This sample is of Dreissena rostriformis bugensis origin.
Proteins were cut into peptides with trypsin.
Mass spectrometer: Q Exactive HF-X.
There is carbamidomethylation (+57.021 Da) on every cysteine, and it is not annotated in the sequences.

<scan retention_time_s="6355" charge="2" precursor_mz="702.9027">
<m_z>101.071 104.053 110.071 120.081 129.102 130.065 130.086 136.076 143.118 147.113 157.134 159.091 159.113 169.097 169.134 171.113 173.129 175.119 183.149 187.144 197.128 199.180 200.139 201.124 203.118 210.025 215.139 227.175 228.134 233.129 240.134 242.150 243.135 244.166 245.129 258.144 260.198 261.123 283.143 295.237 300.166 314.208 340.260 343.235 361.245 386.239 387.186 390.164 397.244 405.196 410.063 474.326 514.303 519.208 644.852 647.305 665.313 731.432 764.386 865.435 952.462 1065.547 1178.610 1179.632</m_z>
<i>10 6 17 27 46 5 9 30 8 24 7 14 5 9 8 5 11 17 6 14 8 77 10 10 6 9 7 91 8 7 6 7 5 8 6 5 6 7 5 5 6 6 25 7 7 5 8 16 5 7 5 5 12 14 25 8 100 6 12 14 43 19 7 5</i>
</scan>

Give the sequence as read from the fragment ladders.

At charge 2+, a precursor m/z of 702.9027 gives a neutral mass of 1403.791 Da.

Stepping through the y ions from the C-terminus, beginning from water plus a proton (19.018):
y1 147.113: +128.095 = K
y3 405.196: +258.083 = possibly E + E
y5 665.313: +260.117 = tentatively L/I + M(+15.99), or P + Y, order unknown
y6 764.386: +99.073 = V
y7 865.435: +101.049 = T
y8 952.462: +87.027 = S
y9 1065.547: +113.085 = L/I
From the last y ion up to MH+: 339.25 = an unresolved gap

b ladder, starting at 1.007 for a proton, read from the N-terminus:
b2 227.175: +226.168 = possibly L/I + L/I
b3 340.260: +113.085 = L/I

Partial sequence: <226.168>LLSTV<260.117><258.083>K. I and L are not distinguished.

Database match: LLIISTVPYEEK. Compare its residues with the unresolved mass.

226.168: LL, 226.168 by calculation
260.117: PY, 260.116 by calculation
258.083: EE, 258.085 by calculation
Its calculated mass is 1403.791 Da, and the precursor gives 1403.791.

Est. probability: 99%
Ion assignments: y1 at 147.113, y3 at 405.196, y5 at 665.313, y6 at 764.386, y7 at 865.435, y8 at 952.462, y9 at 1065.547, b2 at 227.175, b3 at 340.260, y1-H2O at 129.102, y1-NH3 at 130.086, y2-H2O at 258.144, y3-H2O at 387.186, y5-H2O at 647.305, a2 at 199.180, int(VP-CO) at 169.134, int(IS-CO) at 173.129, int(VP) at 197.128, int(IS) at 201.124, int(PY-CO) at 233.129, int(PY) at 261.123, int(IIS) at 314.208, int(PYE) at 390.164, int(PYEE) at 519.208, imm(Y) at 136.076